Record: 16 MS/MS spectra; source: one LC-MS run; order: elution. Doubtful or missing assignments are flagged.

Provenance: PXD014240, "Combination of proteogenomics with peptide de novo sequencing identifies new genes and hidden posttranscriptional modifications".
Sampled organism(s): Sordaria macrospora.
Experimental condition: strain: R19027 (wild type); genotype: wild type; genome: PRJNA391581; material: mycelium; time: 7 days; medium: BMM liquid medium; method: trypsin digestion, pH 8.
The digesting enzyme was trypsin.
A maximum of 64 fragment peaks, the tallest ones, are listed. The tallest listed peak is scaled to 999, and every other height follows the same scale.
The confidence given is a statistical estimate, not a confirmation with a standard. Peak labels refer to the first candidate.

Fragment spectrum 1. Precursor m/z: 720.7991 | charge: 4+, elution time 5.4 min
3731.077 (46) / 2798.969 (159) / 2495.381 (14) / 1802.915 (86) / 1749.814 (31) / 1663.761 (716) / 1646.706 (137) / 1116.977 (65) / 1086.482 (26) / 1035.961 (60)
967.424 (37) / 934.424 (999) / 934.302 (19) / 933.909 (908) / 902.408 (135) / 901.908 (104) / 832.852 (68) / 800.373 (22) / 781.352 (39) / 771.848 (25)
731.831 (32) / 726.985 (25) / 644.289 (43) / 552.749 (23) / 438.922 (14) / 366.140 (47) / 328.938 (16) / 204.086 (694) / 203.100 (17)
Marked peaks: 204.09 HexNAc, 366.14 HexHexNAc, 552.75 y8^2+, 644.29 y5, 731.83 y12^2+, 781.35 y6, 933.91 Y1^2+, 967.42 y7, 1663.76 Y0
Peptide matches: {"SN[+1216.4229]GTSIHWHGM[+15.9949]HQR": "90%"}

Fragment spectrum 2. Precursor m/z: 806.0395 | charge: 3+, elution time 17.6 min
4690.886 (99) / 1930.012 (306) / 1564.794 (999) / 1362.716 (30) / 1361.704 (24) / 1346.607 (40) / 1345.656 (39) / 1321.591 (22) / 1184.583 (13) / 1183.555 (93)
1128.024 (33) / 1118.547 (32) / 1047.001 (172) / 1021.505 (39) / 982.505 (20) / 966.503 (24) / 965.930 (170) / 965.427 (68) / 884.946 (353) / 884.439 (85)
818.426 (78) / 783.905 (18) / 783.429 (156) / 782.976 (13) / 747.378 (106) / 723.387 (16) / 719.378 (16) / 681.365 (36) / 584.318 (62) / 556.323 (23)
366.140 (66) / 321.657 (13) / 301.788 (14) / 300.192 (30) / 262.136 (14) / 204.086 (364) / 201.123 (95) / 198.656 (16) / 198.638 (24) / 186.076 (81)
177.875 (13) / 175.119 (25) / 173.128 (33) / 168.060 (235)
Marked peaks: nothing assigned
Peptide matches: none found

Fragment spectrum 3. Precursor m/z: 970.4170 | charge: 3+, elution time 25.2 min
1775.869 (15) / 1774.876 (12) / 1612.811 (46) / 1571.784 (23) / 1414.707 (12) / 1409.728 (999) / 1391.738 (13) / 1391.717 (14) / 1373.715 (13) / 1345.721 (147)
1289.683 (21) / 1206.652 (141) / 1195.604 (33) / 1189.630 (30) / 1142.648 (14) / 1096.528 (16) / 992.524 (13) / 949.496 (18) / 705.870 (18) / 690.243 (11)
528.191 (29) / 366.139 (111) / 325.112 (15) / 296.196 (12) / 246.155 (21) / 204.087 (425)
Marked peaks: 204.09 HexNAc, 246.16 y2, 296.20 b3-H2O, 366.14 HexHexNAc, 528.19 Hex2HexNAc, 992.52 y9, 1206.65 Y0, 1409.73 Y1, 1612.81 Y2, 1774.88 Y3, 1775.87 Y3 isotope
Peptide matches: {"ITVM[+15.9949]AN[+1702.5813]TTIAR": "90%"}

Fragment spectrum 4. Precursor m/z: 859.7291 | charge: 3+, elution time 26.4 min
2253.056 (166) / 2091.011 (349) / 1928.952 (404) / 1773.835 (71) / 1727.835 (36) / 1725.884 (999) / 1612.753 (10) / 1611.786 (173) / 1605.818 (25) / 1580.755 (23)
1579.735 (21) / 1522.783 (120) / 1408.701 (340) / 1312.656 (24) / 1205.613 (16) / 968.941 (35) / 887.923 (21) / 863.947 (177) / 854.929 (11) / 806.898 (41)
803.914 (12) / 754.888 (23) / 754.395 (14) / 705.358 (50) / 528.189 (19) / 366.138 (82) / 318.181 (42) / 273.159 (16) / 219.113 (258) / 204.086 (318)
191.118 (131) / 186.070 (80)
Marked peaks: nothing assigned
Peptide matches: not identified

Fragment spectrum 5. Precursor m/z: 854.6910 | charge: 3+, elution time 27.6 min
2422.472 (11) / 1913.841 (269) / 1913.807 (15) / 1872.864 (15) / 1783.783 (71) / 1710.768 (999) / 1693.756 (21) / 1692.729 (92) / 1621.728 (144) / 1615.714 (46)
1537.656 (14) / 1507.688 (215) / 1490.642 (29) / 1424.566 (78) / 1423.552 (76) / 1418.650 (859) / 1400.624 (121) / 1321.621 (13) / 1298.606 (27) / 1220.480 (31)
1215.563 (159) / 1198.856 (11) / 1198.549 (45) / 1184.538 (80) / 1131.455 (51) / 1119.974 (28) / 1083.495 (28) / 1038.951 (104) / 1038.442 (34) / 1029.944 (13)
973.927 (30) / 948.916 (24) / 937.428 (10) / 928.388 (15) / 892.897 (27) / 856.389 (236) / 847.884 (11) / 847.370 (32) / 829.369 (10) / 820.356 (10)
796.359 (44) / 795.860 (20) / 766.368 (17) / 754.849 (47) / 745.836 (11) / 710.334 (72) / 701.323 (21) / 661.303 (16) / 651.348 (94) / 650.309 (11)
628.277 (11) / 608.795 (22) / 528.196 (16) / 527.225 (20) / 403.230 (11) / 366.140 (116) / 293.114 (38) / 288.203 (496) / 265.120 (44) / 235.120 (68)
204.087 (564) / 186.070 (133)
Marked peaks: 204.09 HexNAc, 235.12 PH internal, 265.12 a2, 288.20 y2, 293.11 b2, 366.14 HexHexNAc, 403.23 y3, 527.23 b4, 528.20 Hex2HexNAc, 628.28 b5, 651.35 y5, 766.37 y6, 1038.44 Y3^2+, 1198.55 y10-NH3, 1215.56 y10, 1220.48 b10, 1507.69 Y0, 1710.77 Y1, 1913.84 Y2
Peptide matches: {"YEPHTN[+1054.3700]DTFDLR": "90%"}

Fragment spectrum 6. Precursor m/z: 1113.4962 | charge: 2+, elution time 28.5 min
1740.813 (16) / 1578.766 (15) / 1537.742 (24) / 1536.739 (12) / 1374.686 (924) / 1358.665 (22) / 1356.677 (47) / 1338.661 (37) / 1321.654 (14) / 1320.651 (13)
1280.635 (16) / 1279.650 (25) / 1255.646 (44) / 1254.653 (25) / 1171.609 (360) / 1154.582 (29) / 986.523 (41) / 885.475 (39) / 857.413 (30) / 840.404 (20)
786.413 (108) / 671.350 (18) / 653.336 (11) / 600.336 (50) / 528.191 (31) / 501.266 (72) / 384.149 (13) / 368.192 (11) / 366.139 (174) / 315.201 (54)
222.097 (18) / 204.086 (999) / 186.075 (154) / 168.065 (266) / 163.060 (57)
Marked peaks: 168.07 HexNAc-2H2O, 186.08 HexNAc-H2O, 204.09 HexNAc, 315.20 y3, 366.14 HexHexNAc, 368.19 b4-H2O, 501.27 y5, 528.19 Hex2HexNAc, 600.34 y6, 653.34 b6-H2O, 671.35 b6, 786.41 y7, 857.41 b8, 885.48 y8, 986.52 y9, 1171.61 Y0, 1374.69 Y1
Peptide matches: {"N[+1054.3700]ATVWVGEPAK": "90%"}

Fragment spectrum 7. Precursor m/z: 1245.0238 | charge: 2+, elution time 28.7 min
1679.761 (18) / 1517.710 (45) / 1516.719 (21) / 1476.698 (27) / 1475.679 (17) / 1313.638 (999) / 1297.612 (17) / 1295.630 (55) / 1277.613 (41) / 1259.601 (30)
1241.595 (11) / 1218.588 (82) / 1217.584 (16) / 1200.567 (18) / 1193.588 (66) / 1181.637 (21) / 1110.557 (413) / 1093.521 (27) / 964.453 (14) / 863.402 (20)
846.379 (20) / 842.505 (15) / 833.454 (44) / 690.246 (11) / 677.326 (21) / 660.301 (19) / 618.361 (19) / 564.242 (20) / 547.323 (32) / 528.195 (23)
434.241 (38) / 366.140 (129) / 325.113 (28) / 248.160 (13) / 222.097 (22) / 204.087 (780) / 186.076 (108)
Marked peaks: 186.08 HexNAc-H2O, 204.09 HexNAc, 248.16 y2, 366.14 HexHexNAc, 434.24 y3, 528.20 Hex2HexNAc, 547.32 y4, 564.24 b5, 618.36 y5, 660.30 b6-NH3, 677.33 b6, 833.45 y7, 846.38 b7-NH3, 863.40 b7, 964.45 b8, 1110.56 Y0, 1313.64 Y1, 1516.72 Y2
Peptide matches: {"N[+1378.4757]YSQALWTK": "90%"}

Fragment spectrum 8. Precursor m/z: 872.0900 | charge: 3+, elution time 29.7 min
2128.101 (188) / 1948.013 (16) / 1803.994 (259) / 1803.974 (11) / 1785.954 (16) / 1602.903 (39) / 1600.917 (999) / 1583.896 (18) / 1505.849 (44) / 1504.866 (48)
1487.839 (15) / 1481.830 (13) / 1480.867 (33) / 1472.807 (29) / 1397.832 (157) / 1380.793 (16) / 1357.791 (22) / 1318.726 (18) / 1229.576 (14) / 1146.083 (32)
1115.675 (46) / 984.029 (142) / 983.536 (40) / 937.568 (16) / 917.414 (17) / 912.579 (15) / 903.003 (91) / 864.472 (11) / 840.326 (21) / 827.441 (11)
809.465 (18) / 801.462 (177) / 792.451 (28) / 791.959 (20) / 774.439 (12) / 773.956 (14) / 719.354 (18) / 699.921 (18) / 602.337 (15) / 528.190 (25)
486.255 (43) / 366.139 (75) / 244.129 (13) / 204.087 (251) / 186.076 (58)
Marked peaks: 186.08 HexNAc-H2O, 204.09 HexNAc, 244.13 b2, 366.14 HexHexNAc, 486.26 b4, 528.19 Hex2HexNAc, 792.45 b7-NH3, 809.47 b7, 912.58 y8, 937.57 b8, 983.54 Y3^2+, 1397.83 Y0, 1600.92 Y1, 1803.99 Y2, 2128.10 Y4
Peptide matches: {"KDLEPLLKN[+1216.4229]LSK": "90%"}

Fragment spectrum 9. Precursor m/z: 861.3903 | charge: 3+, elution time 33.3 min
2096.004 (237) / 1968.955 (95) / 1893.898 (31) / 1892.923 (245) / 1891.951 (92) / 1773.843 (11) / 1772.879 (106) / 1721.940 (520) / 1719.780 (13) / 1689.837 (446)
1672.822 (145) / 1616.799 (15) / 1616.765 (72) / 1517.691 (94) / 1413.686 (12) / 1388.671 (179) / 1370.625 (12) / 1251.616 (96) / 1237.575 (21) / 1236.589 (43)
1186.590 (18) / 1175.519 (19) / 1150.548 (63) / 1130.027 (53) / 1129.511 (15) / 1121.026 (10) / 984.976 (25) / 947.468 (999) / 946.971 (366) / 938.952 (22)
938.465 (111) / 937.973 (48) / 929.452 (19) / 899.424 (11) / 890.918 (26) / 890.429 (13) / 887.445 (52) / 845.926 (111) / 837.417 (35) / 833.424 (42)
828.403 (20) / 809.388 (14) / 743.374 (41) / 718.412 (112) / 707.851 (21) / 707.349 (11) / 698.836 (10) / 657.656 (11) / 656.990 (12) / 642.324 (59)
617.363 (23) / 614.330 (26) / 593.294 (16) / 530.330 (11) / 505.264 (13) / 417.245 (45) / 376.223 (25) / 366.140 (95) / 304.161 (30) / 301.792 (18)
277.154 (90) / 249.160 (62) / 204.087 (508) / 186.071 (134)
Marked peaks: 204.09 HexNAc, 249.16 a2, 277.15 b2, 304.16 y2, 366.14 HexHexNAc, 376.22 b3, 417.25 y3, 505.26 b4, 530.33 y4, 593.29 y10^2+, 614.33 a5, 617.36 y5, 642.32 b5, 698.84 y12-NH3^2+, 707.35 y12^2+, 718.41 y6, 743.37 b6, 833.42 y7, 929.45 y8-H2O, 946.97 Y1^2+, 947.47 y8, 1129.51 Y3^2+, 1413.69 y12, 1689.84 Y0, 1892.92 Y1, 2096.00 Y2
Peptide matches: {"IYVEHTN[+892.3172]DTSILER": "90%"}

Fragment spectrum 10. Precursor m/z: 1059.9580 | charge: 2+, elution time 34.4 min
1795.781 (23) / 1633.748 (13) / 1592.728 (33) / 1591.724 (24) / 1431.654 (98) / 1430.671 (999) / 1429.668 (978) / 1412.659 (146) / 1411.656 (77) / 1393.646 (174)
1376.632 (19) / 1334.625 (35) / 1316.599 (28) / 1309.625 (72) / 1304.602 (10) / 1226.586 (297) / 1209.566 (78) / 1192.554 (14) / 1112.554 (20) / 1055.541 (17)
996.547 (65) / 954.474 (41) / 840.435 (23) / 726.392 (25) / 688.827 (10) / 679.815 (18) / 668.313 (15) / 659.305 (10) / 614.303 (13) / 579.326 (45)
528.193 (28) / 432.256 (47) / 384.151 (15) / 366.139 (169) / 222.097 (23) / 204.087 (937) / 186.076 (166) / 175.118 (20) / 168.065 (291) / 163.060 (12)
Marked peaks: 168.07 HexNAc-2H2O, 175.12 y1, 186.08 HexNAc-H2O, 204.09 HexNAc, 366.14 HexHexNAc, 432.26 y4, 528.19 Hex2HexNAc, 579.33 y5, 726.39 y6, 840.44 y7, 954.47 y8, 1055.54 y9, 1112.55 y10, 1226.59 Y0, 1429.67 Y1, 1430.67 Y1 isotope
Peptide matches: {"N[+892.3172]GTNNFFGTVR": "90%"}

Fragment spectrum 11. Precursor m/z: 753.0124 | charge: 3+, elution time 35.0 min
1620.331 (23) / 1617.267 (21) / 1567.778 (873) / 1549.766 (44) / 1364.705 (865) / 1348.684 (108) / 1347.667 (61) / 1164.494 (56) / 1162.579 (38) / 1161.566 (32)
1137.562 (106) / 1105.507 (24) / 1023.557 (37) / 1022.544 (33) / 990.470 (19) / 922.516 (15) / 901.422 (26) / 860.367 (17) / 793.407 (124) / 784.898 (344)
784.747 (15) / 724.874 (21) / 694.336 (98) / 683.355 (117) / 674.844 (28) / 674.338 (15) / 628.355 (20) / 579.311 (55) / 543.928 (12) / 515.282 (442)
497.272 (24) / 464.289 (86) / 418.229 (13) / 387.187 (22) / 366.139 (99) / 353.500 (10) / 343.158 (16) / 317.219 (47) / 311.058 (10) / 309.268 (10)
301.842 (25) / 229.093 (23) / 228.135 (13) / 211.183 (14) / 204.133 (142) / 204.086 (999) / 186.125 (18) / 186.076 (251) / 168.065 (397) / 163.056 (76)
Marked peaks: 168.07 HexNAc-2H2O, 186.08 HexNAc-H2O, 204.09 HexNAc, 204.13 y2, 228.14 b2, 317.22 y3, 343.16 b3, 366.14 HexHexNAc, 464.29 y4, 579.31 y5, 694.34 y6, 793.41 y7, 901.42 b8, 1022.54 y9, 1137.56 y10, 1161.57 b10, 1162.58 b10 isotope, 1364.71 Y0, 1567.78 Y1
Peptide matches: {"LN[+892.3172]DTKVDDFLGK": "90%"}

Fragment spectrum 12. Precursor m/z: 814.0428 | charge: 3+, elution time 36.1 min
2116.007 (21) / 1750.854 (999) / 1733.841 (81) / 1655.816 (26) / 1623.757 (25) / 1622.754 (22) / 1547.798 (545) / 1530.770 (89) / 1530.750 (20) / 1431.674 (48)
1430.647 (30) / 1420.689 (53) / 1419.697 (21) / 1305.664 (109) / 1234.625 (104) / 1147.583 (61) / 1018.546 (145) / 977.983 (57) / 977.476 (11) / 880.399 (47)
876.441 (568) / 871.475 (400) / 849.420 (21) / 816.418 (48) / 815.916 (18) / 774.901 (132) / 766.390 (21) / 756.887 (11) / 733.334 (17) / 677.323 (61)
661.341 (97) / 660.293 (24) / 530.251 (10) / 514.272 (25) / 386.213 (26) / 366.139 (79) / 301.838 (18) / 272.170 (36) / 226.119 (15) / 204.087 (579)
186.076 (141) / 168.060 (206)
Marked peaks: 186.08 HexNAc-H2O, 204.09 HexNAc, 226.12 b2-NH3, 272.17 y2, 366.14 HexHexNAc, 386.21 y3, 514.27 y4, 530.25 b5, 660.29 b6-NH3, 661.34 y5, 677.32 b6, 871.48 y7, 977.48 Y2^2+, 1018.55 y8, 1147.58 y9, 1234.63 y10, 1305.66 y11, 1419.70 y12, 1547.80 Y0, 1750.85 Y1, 2116.01 Y3
Peptide matches: {"KN[+892.3172]ASEFPIFQNPR": "90%"}

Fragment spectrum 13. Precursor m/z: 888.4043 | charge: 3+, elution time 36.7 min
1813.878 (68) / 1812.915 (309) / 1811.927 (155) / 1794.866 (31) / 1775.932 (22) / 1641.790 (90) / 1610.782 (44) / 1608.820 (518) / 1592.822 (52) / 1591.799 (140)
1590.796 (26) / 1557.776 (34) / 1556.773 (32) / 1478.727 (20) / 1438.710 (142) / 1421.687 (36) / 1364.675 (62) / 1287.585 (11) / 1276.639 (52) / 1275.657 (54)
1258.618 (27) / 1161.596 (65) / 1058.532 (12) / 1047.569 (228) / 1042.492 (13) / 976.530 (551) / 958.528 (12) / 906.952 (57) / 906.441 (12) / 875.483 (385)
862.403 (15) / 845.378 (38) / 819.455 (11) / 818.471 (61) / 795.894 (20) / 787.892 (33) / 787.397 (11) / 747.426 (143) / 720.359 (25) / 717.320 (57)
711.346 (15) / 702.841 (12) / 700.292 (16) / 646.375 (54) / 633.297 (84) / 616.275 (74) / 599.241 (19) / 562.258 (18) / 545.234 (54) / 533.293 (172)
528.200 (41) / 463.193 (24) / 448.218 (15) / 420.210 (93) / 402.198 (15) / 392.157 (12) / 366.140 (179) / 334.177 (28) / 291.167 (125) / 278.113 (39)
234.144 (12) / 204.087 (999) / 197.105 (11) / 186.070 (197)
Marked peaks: 204.09 HexNAc, 234.14 y2, 278.11 YN internal, 291.17 y3, 334.18 b3, 366.14 HexHexNAc, 392.16 YNN internal, 402.20 y4-H2O, 420.21 y4, 448.22 b4, 463.19 YNNA internal, 528.20 Hex2HexNAc, 533.29 y5, 545.23 b5-NH3, 562.26 b5, 616.28 b6-NH3, 633.30 b6, 646.38 y6, 711.35 y14-NH3^2+, 717.32 b7-NH3, 747.43 y7, 818.47 y8, 845.38 b9-NH3, 862.40 b9, 875.48 y9, 906.44 Y1^2+, 958.53 y10-H2O, 976.53 y10, 1047.57 y11, 1058.53 b11-H2O, 1161.60 y12, 1258.62 y13-NH3, 1275.66 y13, 1421.69 y14-NH3, 1438.71 y14, 1608.82 Y0, 1811.93 Y1
Peptide matches: {"AVYNN[+1054.3700]ATGATILEGSK": "90%"}

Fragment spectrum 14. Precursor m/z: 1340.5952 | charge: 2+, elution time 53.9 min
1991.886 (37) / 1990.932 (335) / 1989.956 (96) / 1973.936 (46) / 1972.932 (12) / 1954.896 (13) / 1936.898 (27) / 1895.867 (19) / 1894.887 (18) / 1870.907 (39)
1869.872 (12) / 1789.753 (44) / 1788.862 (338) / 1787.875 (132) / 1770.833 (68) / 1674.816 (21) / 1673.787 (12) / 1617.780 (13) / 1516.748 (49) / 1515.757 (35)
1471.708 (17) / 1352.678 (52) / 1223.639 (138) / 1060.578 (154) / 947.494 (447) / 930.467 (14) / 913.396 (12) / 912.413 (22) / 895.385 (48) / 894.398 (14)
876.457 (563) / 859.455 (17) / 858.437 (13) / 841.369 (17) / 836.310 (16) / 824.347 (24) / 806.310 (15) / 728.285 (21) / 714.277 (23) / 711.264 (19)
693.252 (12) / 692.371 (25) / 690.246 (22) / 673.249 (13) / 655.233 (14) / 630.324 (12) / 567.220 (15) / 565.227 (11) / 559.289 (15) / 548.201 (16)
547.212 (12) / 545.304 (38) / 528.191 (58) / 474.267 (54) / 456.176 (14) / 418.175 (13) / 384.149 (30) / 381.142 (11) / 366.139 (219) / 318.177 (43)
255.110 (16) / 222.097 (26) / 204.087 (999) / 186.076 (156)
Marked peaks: 186.08 HexNAc-H2O, 204.09 HexNAc, 255.11 b3-H2O, 318.18 y3, 366.14 HexHexNAc, 418.18 b4-H2O, 456.18 YEY internal, 474.27 y5, 528.19 Hex2HexNAc, 545.30 y6, 547.21 b5-H2O, 548.20 b5-NH3, 559.29 PSFAGV internal, 565.23 b5, 692.37 y7, 711.26 b6-NH3, 728.29 b6, 824.35 b7-NH3, 841.37 b7, 858.44 y9-H2O, 876.46 y9, 894.40 b8-H2O, 895.39 b8-NH3, 912.41 b8, 930.47 y10-NH3, 947.49 y10, 1060.58 y11, 1223.64 y12, 1352.68 y13, 1515.76 y14, 1516.75 y14 isotope, 1787.88 Y0, 1990.93 Y1
Peptide matches: {"N[+892.3172]GTYEYIAPSFAGVGNK": "90%"}

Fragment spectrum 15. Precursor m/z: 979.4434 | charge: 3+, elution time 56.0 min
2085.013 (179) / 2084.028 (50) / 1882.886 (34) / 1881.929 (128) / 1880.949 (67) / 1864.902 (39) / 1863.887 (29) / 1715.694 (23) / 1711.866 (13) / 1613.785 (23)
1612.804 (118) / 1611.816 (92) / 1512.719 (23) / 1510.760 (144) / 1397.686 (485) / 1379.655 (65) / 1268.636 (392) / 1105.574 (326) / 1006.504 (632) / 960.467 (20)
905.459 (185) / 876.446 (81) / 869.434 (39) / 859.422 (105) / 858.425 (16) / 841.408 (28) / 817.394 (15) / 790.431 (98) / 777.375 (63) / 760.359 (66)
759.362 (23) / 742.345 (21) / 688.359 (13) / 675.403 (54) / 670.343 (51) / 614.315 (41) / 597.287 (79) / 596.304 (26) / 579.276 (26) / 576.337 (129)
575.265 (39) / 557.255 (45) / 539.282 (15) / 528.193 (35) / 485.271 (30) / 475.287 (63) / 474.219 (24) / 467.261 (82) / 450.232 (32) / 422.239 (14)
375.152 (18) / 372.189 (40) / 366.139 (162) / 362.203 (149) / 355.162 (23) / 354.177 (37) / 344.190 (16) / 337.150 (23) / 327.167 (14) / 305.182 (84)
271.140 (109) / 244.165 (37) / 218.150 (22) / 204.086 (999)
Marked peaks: 204.09 HexNAc, 218.15 y2, 271.14 b3, 305.18 y3, 344.19 y4-H2O, 354.18 b4-H2O, 355.16 b4-NH3, 362.20 y4, 366.14 HexHexNAc, 372.19 b4, 467.26 b5-H2O, 475.29 y5, 485.27 b5, 528.19 Hex2HexNAc, 576.34 y6, 596.30 b6-H2O, 597.29 b6-NH3, 614.32 b6, 675.40 y7, 759.36 b7-H2O, 777.38 b7, 790.43 y8, 817.39 Y3^3+, 859.42 b8-NH3, 876.45 b8, 905.46 y9, 960.47 b9-NH3, 1006.50 y10, 1105.57 y11, 1268.64 y12, 1397.69 y13, 1510.76 y14, 1611.82 y15, 1881.93 Y0, 2085.01 Y1
Peptide matches: {"GN[+1054.3700]VTIEYVTDDVTIGSAK": "90%"}

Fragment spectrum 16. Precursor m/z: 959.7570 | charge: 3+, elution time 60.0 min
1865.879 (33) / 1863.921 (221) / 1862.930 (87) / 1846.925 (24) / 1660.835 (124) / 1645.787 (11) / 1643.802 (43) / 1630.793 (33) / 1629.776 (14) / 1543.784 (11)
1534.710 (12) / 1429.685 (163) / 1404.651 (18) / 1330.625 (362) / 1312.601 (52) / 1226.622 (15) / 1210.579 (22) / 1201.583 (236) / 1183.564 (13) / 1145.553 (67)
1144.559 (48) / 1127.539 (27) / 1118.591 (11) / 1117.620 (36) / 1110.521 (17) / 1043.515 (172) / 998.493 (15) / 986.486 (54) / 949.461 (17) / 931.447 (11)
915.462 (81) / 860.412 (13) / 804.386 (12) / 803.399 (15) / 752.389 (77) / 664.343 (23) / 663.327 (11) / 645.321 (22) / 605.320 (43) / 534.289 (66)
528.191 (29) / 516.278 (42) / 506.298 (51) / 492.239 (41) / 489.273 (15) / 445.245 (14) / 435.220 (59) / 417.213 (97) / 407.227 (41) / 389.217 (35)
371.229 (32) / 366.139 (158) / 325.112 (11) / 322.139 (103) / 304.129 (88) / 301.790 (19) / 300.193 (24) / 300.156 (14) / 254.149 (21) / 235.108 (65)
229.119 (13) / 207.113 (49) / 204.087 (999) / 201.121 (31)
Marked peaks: 201.12 SL internal, 204.09 HexNAc, 207.11 a2, 229.12 VE internal, 235.11 b2, 304.13 b3-H2O, 322.14 b3, 366.14 HexHexNAc, 371.23 ASLV internal, 407.23 a4, 417.21 b4-H2O, 435.22 b4, 506.30 a5, 516.28 b5-H2O, 528.19 Hex2HexNAc, 534.29 b5, 645.32 b6-H2O, 663.33 b6, 803.40 b8-H2O, 860.41 b9-H2O, 931.45 b10-H2O, 949.46 b10, 998.49 y9, 1110.52 y10-NH3, 1127.54 y10, 1226.62 y11, 1660.84 Y0, 1863.92 Y1
Peptide matches: {"YASLVEGTGAYFLN[+1216.4229]R": "90%"}